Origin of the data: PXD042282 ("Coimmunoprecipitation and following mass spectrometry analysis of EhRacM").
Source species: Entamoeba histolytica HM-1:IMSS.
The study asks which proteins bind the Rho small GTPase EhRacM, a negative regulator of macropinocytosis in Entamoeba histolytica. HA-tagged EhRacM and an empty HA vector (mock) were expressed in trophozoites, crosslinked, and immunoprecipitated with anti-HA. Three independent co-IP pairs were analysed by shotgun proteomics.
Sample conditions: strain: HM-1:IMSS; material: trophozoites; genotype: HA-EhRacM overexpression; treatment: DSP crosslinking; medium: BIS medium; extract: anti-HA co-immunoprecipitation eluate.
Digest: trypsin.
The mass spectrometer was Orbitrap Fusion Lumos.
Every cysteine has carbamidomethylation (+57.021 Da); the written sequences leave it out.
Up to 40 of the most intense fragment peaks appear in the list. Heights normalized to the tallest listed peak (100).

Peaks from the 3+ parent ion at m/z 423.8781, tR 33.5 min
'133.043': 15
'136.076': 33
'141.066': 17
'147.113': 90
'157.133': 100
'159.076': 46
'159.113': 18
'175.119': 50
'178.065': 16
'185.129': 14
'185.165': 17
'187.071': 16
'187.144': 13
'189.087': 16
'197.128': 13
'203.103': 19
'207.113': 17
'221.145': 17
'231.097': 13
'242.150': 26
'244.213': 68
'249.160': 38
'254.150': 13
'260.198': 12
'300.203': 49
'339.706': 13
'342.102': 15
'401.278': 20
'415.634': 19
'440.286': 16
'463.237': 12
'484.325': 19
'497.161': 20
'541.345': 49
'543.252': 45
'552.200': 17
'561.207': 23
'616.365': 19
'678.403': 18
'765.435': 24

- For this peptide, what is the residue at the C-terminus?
  Arginine (R)

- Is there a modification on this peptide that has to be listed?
  None.

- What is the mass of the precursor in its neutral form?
  Mass (neutral) 1268.612 Da, computed as (m/z − 1.00728) × 3.

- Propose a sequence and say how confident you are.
  AICCSHGPVLR, very high

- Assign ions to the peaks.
  133.043 imm(C(cam)) | 157.133 a2 | 175.119 y1 | 185.129 b2 | 254.150 GPV internal | 339.706 y6^2+ | 463.237 y8^2+ | 484.325 y4 | 541.345 y5 | 543.252 y9^2+ | 678.403 y6 | 765.435 y7